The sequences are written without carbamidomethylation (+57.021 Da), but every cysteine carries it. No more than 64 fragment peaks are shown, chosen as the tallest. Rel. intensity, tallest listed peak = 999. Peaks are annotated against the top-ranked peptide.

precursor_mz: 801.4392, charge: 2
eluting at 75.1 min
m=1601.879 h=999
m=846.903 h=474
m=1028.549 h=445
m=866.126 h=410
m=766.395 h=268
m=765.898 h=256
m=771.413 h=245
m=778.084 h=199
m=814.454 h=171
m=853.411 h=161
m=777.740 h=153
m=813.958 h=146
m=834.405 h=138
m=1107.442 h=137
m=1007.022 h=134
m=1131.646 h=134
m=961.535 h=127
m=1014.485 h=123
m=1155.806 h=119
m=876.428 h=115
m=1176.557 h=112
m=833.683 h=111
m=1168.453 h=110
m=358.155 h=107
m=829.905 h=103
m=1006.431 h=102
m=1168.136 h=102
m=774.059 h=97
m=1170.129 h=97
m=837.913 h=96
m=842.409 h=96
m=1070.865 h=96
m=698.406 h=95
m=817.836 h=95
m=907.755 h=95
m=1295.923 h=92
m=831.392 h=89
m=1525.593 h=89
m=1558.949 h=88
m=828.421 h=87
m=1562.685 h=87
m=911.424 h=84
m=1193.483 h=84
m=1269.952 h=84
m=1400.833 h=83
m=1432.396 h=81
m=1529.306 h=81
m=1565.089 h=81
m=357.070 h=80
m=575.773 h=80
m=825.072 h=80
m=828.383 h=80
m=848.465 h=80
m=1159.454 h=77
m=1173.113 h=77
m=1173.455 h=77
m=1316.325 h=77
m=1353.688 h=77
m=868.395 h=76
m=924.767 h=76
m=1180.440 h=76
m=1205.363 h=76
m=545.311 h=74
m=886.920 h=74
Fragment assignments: 358.155: b3 | 848.465: y7 | 961.535: y8 | 1131.646: y10 | 1601.879: parent
Suggested sequence: EEVIGILTPQDFLK (0.90)
Mods: none | Elemental formula: C74H120N16O23 | Theoretical neutral mass: 1600.8712 Da | Precursor error: -4.6 ppm | Share of listed intensity explained: 16% | Neutral mass: 1600.864 Da | Stretches of unproven order: E1-V3, G5-I6, T8-K14

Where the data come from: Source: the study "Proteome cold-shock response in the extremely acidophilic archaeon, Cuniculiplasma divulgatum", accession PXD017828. The sample material stems from Cuniculiplasma divulgatum. Sample conditions: strain: S5 (JCM 30642T); material: cells; medium: modified DSMZ medium 88. enzyme=trypsin.